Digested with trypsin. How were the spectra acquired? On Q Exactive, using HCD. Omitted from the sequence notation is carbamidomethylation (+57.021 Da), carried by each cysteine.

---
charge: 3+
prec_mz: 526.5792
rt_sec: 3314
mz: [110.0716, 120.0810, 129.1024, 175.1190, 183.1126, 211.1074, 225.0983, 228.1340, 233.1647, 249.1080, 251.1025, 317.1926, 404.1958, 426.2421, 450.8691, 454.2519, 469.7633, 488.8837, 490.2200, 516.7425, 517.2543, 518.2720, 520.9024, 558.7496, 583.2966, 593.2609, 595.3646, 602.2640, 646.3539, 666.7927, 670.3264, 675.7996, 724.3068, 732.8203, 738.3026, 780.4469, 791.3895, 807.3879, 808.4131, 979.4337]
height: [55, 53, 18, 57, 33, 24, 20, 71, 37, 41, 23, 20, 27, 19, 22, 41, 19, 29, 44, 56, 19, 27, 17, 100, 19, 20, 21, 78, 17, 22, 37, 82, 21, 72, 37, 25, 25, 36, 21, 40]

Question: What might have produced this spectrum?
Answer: LNFSHGDHSEHAAR
Match probability: 99%

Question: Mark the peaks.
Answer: [(110.0716, "imm(H)"), (120.0810, "imm(F)"), (175.1190, "y1"), (211.1074, "b2-NH3"), (225.0983, "SH internal"), (228.1340, "b2"), (317.1926, "y3"), (404.1958, "y7²⁺"), (450.8691, "y12³⁺"), (454.2519, "y4"), (488.8837, "y13³⁺"), (490.2200, "y9²⁺"), (520.9024, "parent-NH3³⁺"), (558.7496, "y10²⁺"), (583.2966, "y5"), (593.2609, "y11-H2O²⁺"), (602.2640, "y11²⁺"), (666.7927, "b12²⁺"), (670.3264, "y6"), (675.7996, "y12²⁺"), (724.3068, "y13-NH3²⁺"), (732.8203, "y13²⁺"), (807.3879, "y7"), (979.4337, "y9")]